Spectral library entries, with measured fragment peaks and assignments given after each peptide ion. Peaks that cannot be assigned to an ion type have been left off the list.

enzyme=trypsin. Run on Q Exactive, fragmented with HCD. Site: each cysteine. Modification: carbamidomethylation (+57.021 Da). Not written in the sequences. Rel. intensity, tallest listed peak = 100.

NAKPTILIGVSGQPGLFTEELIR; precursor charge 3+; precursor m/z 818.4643
[120.081, 39.7] (imm F)
[129.102, 36.9] (internal GV-CO)
[145.061, 16.3] (internal SG)
[155.081, 16.0] (internal PG)
[157.096, 7.2] (internal GV)
[158.092, 7.9] (a2)
[175.118, 16.1] (y1)
[186.087, 9.1] (b2)
[187.108, 8.9] (internal VS)
[187.144, 14.3] (internal TI-CO)
[199.181, 9.3] (internal IL-CO)
[215.139, 15.8] (internal TI)
[227.174, 7.5] (internal IL)
[233.164, 20.5] (internal LF-CO)
[244.128, 7.6] (internal GVS)
[261.158, 7.3] (internal LF)
[268.165, 9.1] (internal PGL)
[273.119, 12.0] (internal SGQ)
[314.182, 7.4] (b3)
[369.728, 10.1] (b7²⁺)
[426.269, 7.6] (b8²⁺)
[454.780, 10.6] (b9²⁺)
[530.333, 8.4] (y4)
[578.830, 7.6] (y10-H2O²⁺)
[587.827, 32.0] (y10²⁺)
[625.368, 12.3] (b6)
[738.448, 24.0] (b7)
[760.417, 18.6] (y6)
[851.530, 17.4] (b8)
[907.489, 33.9] (y7)
[908.549, 30.8] (b9)
[1020.578, 10.8] (y8)
[1077.584, 23.0] (y9)
[1174.641, 100.0] (y10)
[1359.715, 8.5] (y12)
[1360.728, 9.3] (y12+i)
Confidence: firm, 99%